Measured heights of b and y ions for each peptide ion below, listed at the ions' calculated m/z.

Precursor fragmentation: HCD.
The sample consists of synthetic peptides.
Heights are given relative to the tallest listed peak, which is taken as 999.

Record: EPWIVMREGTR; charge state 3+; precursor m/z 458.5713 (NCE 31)
• 424.724 Th, 999 (y7++)
• 574.306 Th, 779 (y9++)
• 481.266 Th, 678 (y8++)
• 375.190 Th, 284 (y6++)
• 175.119 Th, 46 (y1)
• 333.188 Th, 38 (y3)
• 309.670 Th, 38 (y5++)
• 462.231 Th, 24 (y4)
• 622.832 Th, 14 (y10++)
• 227.103 Th, 3 (b2)

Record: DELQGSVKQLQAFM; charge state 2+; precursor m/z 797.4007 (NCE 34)
• 245.077 Th, 999 (b2)
• 297.127 Th, 559 (y2)
• 358.161 Th, 274 (b3)
• 150.058 Th, 223 (y1)
• 985.495 Th, 171 (b9)
• 1098.579 Th, 136 (b10)
• 1108.582 Th, 135 (y10)
• 865.460 Th, 103 (y7)
• 486.219 Th, 83 (b4)
• 649.341 Th, 82 (b12++)
• 1226.638 Th, 64 (b11)
• 543.241 Th, 62 (b5)
• 493.251 Th, 58 (b9++)
• 1297.675 Th, 55 (b12)
• 630.273 Th, 50 (b6)
• 549.793 Th, 48 (b10++)
• 613.822 Th, 45 (b11++)
• 729.341 Th, 42 (b7)
• 857.436 Th, 36 (b8)
• 496.222 Th, 31 (y4)
• 964.528 Th, 28 (y8)
• 368.164 Th, 22 (y3)
• 1051.560 Th, 18 (y9)
• 1236.641 Th, 16 (y11)
• 609.307 Th, 14 (y5)
• 737.365 Th, 11 (y6)

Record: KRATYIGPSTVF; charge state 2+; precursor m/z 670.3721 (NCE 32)
• 166.086 Th, 999 (y1)
• 790.457 Th, 869 (b7)
• 733.436 Th, 853 (b6)
• 1075.589 Th, 383 (b10)
• 538.298 Th, 319 (b10++)
• 265.155 Th, 317 (y2)
• 587.833 Th, 258 (b11++)
• 974.542 Th, 167 (b9)
• 487.775 Th, 153 (b9++)
• 620.352 Th, 150 (b5)
• 1174.658 Th, 138 (b11)
• 444.259 Th, 93 (b8++)

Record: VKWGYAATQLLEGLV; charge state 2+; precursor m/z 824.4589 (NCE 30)
• 1118.599 Th, 999 (b10)
• 1005.515 Th, 695 (b9)
• 1417.747 Th, 686 (b13)
• 231.170 Th, 663 (y2)
• 1231.683 Th, 510 (b11)
• 709.377 Th, 500 (b13++)
• 228.171 Th, 429 (b2)
• 705.372 Th, 389 (b6)
• 559.803 Th, 386 (b10++)
• 1360.726 Th, 366 (b12)
• 776.409 Th, 345 (b7)
• 414.250 Th, 270 (b3)
• 877.457 Th, 264 (b8)
• 503.261 Th, 258 (b9++)
• 634.335 Th, 250 (b5)
• 118.086 Th, 250 (y1)
• 288.192 Th, 242 (y3)
• 417.234 Th, 237 (y4)
• 616.345 Th, 135 (b11++)
• 680.867 Th, 122 (b12++)
• 530.318 Th, 114 (y5)
• 643.403 Th, 60 (y6)
• 765.919 Th, 51 (b14++)
• 471.271 Th, 30 (b4)

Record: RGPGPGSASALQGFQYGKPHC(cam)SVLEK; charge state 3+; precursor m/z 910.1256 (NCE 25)
• 969.482 Th, 999 (y8)
• 880.447 Th, 386 (b18++)
• 706.357 Th, 340 (b15++)
• 787.889 Th, 299 (b16++)
• 1227.111 Th, 292 (b24++)
• 568.794 Th, 282 (b13++)
• 951.501 Th, 261 (b11)
• 838.417 Th, 235 (b10)
• 1079.559 Th, 224 (b12)
• 1154.599 Th, 224 (y10)
• 1170.569 Th, 203 (b23++)
• 389.239 Th, 170 (y3)
• 1411.708 Th, 168 (b15)
• 276.155 Th, 165 (y2)
• 659.335 Th, 154 (y11++)
• 723.364 Th, 143 (y12++)
• 816.400 Th, 139 (b17++)
• 825.409 Th, 137 (y14++)
• 1317.662 Th, 133 (y11)
• 540.283 Th, 129 (b12++)
• 642.328 Th, 127 (b14++)
• 577.803 Th, 125 (y10++)
• 147.113 Th, 119 (y1)
• 1283.649 Th, 117 (b14)
• 1136.581 Th, 107 (b13)
• 997.503 Th, 91 (b20++)
• 575.340 Th, 90 (y5)
• 680.347 Th, 85 (b8)
• 476.254 Th, 77 (b11++)
• 488.308 Th, 72 (y4)

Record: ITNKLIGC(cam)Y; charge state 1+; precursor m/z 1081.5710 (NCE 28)
• 570.361 Th, 999 (b5)
• 683.445 Th, 886 (b6)
• 457.277 Th, 413 (b4)
• 900.497 Th, 219 (b8)
• 740.466 Th, 192 (b7)
• 753.396 Th, 114 (y6)
• 867.439 Th, 107 (y7)
• 329.182 Th, 59 (b3)
• 968.487 Th, 54 (y8)
• 625.301 Th, 48 (y5)
• 215.139 Th, 32 (b2)
• 399.133 Th, 22 (y3)
• 342.112 Th, 21 (y2)
• 512.217 Th, 19 (y4)

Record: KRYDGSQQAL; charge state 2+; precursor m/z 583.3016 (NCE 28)
• 835.406 Th, 999 (b7)
• 482.236 Th, 974 (b8++)
• 517.754 Th, 842 (b9++)
• 963.464 Th, 556 (b8)
• 418.206 Th, 449 (b7++)
• 132.102 Th, 350 (y1)
• 203.139 Th, 340 (y2)
• 563.294 Th, 311 (b4)
• 707.347 Th, 239 (b6)
• 1034.501 Th, 171 (b9)
• 620.315 Th, 131 (b5)
• 285.203 Th, 103 (b2)
• 331.198 Th, 80 (y3)
• 1037.501 Th, 59 (y9)
• 448.267 Th, 47 (b3)
• 354.177 Th, 46 (b6++)

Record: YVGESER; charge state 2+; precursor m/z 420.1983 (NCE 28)
• 577.258 Th, 999 (y5)
• 676.326 Th, 180 (y6)
• 263.139 Th, 109 (b2)
• 391.194 Th, 72 (y3)
• 175.119 Th, 45 (y1)
• 520.236 Th, 34 (y4)
• 338.667 Th, 14 (y6++)
• 320.160 Th, 12 (b3)
• 304.162 Th, 5 (y2)

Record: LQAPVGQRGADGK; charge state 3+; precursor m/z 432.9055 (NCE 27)
• 528.283 Th, 999 (y11++)
• 492.765 Th, 640 (y10++)
• 242.150 Th, 288 (b2)
• 204.134 Th, 214 (y2)
• 592.313 Th, 110 (y12++)
• 788.401 Th, 100 (y8)
• 313.187 Th, 74 (b3)
• 887.469 Th, 52 (y9)
• 984.522 Th, 43 (y10)
• 444.238 Th, 39 (y9++)
• 394.704 Th, 34 (y8++)
• 147.113 Th, 20 (y1)
• 575.802 Th, 13 (b12++)
• 319.161 Th, 12 (y3)
• 447.220 Th, 10 (y5)
• 603.321 Th, 10 (y6)
• 731.379 Th, 7 (y7)

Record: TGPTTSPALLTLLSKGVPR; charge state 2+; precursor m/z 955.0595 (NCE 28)
• 1364.862 Th, 999 (y13)
• 1451.894 Th, 393 (y14)
• 876.025 Th, 361 (y17++)
• 970.604 Th, 250 (y9)
• 1083.688 Th, 205 (y10)
• 643.389 Th, 129 (y6)
• 756.473 Th, 129 (y7)
• 1552.942 Th, 121 (y15)
• 272.172 Th, 119 (y2)
• 682.935 Th, 117 (y13++)
• 726.451 Th, 116 (y14++)
• 428.262 Th, 112 (y4)
• 1196.772 Th, 102 (y11)
• 904.536 Th, 96 (y18++)
• 545.257 Th, 91 (b6)
• 776.975 Th, 83 (y15++)
• 357.177 Th, 75 (b4)
• 1267.810 Th, 63 (y12)
• 869.557 Th, 59 (y8)
• 826.430 Th, 53 (b9)
• 1637.947 Th, 51 (b17)
• 256.129 Th, 48 (b3)
• 556.357 Th, 44 (y5)
• 458.225 Th, 43 (b5)
• 939.515 Th, 43 (b10)
• 1653.990 Th, 38 (y16)
• 1266.730 Th, 33 (b13)
• 1153.646 Th, 29 (b12)
• 1538.879 Th, 28 (b16)
• 371.240 Th, 26 (y3)
• 713.346 Th, 24 (b8)
• 1040.562 Th, 21 (b11)
• 175.119 Th, 20 (y1)

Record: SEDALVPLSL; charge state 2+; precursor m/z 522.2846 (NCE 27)
• 429.271 Th, 999 (y4)
• 219.134 Th, 657 (y2)
• 132.102 Th, 527 (y1)
• 615.298 Th, 454 (b6)
• 516.230 Th, 426 (b5)
• 528.339 Th, 293 (y5)
• 403.146 Th, 218 (b4)
• 217.082 Th, 201 (b2)
• 332.109 Th, 177 (b3)

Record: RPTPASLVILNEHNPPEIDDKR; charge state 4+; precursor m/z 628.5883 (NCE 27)
• 845.431 Th, 999 (y14++)
• 723.415 Th, 802 (b7)
• 788.889 Th, 800 (y13++)
• 732.347 Th, 538 (y12++)
• 822.483 Th, 521 (b8)
• 610.331 Th, 440 (b6)
• 894.966 Th, 368 (y15++)
• 411.745 Th, 334 (b8++)
• 771.923 Th, 249 (b14++)
• 563.957 Th, 236 (y14+++)
• 303.214 Th, 235 (y2)
• 362.211 Th, 212 (b7++)
• 969.500 Th, 207 (y8)
• 468.287 Th, 165 (b9++)
• 596.979 Th, 161 (y15+++)
• 935.567 Th, 147 (b9)
• 610.805 Th, 133 (y10++)
• 485.254 Th, 122 (y8++)
• 526.262 Th, 122 (y13+++)
• 646.352 Th, 121 (y5)
• 323.680 Th, 100 (y5++)
• 872.447 Th, 93 (y7)
• 933.497 Th, 91 (b17++)
• 533.268 Th, 91 (y4)
• 675.326 Th, 90 (y11++)
• 523.299 Th, 90 (b5)
• 820.449 Th, 72 (b15++)
• 175.119 Th, 65 (y1)
• 418.241 Th, 53 (y3)
• 305.669 Th, 52 (b6++)
• 1083.543 Th, 50 (y9)
• 524.829 Th, 44 (b10++)
• 775.394 Th, 42 (y6)
• 951.508 Th, 33 (y16++)
• 995.024 Th, 30 (y17++)
• 1105.066 Th, 30 (b20++)
• 355.209 Th, 27 (b3)
• 152.111 Th, 27 (y2++)
• 542.275 Th, 21 (y9++)
• 209.624 Th, 19 (y3++)
• 254.161 Th, 16 (b2)